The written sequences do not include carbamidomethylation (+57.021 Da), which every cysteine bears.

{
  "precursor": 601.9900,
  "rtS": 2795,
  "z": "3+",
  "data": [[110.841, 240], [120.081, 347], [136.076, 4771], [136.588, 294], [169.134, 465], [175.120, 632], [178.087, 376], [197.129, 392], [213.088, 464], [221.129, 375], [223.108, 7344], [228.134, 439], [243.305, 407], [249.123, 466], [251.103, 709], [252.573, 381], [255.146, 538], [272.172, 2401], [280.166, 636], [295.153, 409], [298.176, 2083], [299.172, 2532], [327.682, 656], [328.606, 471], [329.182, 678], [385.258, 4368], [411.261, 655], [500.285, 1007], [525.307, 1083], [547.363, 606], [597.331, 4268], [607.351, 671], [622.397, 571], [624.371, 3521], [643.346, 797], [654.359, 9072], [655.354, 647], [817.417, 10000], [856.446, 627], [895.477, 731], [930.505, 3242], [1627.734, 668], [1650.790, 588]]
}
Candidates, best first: {"SYPVTLNVLYGPDLPR": 0.99}
Chemical formula: C84H130N20O24; Calculated monoisotopic mass: 1802.9567 Da; Matched intensity: 89%; Cleavages seen: 9 of 15; Observed mass: 1802.948 Da
Peak identities:
136.08 → imm Y
136.59 → y2++
169.13 → int PV-CO
175.12 → y1
197.13 → int PV
213.09 → int PD
223.11 → a2
228.13 → int LN
251.10 → b2
255.15 → y2-NH3
272.17 → y2
280.17 → int PVT-H2O
298.18 → int PVT
299.17 → y5++
327.68 → y6++
329.18 → int TLN
385.26 → y3
411.26 → int PVTL
500.29 → y4
525.31 → int PVTLN
597.33 → y5
624.37 → int PVTLNV
643.35 → b6-H2O
654.36 → y6
817.42 → y7
856.45 → b8-H2O
930.51 → y8

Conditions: The sample was sourced from Homo sapiens. Digestion of the proteins employed trypsin. Peptides were fragmented with HCD.